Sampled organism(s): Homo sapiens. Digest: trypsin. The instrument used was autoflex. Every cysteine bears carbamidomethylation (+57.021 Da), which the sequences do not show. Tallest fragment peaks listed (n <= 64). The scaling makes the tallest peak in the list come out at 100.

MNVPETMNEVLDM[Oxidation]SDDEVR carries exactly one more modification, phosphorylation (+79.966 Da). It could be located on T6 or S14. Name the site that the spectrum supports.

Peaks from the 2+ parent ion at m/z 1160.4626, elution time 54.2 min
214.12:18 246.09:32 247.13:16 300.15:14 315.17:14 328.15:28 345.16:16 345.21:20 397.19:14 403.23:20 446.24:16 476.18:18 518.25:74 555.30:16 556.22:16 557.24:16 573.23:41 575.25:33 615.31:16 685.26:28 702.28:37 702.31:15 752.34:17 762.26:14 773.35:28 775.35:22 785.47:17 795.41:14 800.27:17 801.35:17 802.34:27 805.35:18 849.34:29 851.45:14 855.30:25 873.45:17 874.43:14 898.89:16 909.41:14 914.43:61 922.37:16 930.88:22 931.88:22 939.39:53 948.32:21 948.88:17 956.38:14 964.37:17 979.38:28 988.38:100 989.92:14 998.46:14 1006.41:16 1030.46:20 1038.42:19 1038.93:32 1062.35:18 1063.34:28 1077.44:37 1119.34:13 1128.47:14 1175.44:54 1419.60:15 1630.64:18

The modified residue is S14: MNVPETMNEVLDM[Oxidation]S[Phospho]DDEVR. The ion evidence from y11++ at 702.28, y8 at 1062.35 and y9 at 1175.44 matches a modified S14 and not a modification on T6.

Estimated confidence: 99%
Marked peaks:
ion	m/z
b2	246.09
PET internal	328.15
b3	345.16
y3	403.23
ETMN internal	476.18
y4	518.25
PETMN internal	573.23
y11++	702.28
y6-H3PO4	702.31
y6	800.27
y7-H3PO4	849.34
y16-H3PO4++	939.39
y16-CH4SO++	956.38
y8-H3PO4	964.37
y16-H2O++	979.38
y16++	988.38
y8	1062.35
y9-H3PO4	1077.44
b10-NH3	1128.47
y9	1175.44
y12-H3PO4	1419.60
y13-H2O	1630.64